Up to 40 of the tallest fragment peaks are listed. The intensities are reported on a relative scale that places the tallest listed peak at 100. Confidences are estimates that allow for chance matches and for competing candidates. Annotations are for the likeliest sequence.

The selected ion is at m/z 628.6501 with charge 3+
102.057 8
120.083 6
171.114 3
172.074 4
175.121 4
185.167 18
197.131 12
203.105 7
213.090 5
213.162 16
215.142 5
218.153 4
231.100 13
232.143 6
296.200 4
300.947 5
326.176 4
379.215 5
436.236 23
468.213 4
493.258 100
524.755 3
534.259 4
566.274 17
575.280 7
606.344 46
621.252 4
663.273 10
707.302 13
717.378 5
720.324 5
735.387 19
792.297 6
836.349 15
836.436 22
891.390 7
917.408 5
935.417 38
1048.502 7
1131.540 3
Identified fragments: y1 +R (175.121), y2 +G (232.143), y3 +F (379.215), y4 +G (436.236), y5 +G (493.258), y6 +L (606.344), y7 +E (735.387), y8 +T (836.436), b2 +GN (172.074), b7 (707.302), b8 +E (836.349), b9 +V (935.417), b10 +I (1048.502), y7-H2O (717.378), b9-H2O (917.408), b11-H2O (1131.540), internal LG (171.114), internal VI-CO (185.167), internal TL-H2O (197.131), internal TE-CO (203.105), internal TE-H2O (213.090), internal VI (213.162), internal TL (215.142), internal TE (231.100), Imm-E (102.057), Imm-F (120.083)
Peptide: GNPTLEAEVITELGGFGR with an aluminium ion in place of three protons (+23.958 Da) (unlocalised), probability 90%

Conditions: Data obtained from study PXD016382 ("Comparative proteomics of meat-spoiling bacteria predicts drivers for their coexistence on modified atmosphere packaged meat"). Conditions of this sample: material: bacterial cells; medium: meat simulation medium; time: exponential growth phase. For digestion, trypsin was used. For these measurements the instrument was Q Exactive HF-X and fragmentation was done by HCD.